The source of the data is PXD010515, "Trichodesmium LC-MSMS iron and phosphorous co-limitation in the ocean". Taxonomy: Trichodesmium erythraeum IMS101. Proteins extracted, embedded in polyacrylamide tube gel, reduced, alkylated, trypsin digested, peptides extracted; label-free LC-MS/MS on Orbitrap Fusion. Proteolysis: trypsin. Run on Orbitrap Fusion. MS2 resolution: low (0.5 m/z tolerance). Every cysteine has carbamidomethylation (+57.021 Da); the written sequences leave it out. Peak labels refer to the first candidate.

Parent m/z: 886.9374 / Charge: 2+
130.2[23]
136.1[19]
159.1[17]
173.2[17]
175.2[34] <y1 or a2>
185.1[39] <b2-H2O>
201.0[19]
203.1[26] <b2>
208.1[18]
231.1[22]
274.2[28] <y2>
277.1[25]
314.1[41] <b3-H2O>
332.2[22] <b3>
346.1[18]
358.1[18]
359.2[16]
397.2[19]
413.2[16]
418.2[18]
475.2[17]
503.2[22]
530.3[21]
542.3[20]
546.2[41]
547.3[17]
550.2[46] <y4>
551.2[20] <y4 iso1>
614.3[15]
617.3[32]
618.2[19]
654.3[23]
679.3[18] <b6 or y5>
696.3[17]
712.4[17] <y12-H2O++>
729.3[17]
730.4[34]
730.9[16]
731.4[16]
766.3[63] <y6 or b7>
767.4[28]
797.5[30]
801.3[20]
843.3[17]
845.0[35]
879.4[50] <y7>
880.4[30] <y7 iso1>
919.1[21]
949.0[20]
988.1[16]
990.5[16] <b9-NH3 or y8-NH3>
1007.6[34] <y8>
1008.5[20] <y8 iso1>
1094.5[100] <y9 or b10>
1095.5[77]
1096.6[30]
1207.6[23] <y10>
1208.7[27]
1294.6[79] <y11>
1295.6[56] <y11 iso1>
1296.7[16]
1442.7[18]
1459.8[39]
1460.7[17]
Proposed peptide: TTEFSLSQLSEFEVR (99%)
Error: -1.5 ppm; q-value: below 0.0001; Source protein: AMP-dependent synthetase and ligase (Tery_3820, Q10Y10); Position in protein: 1280-1294; Organism: Trichodesmium erythraeum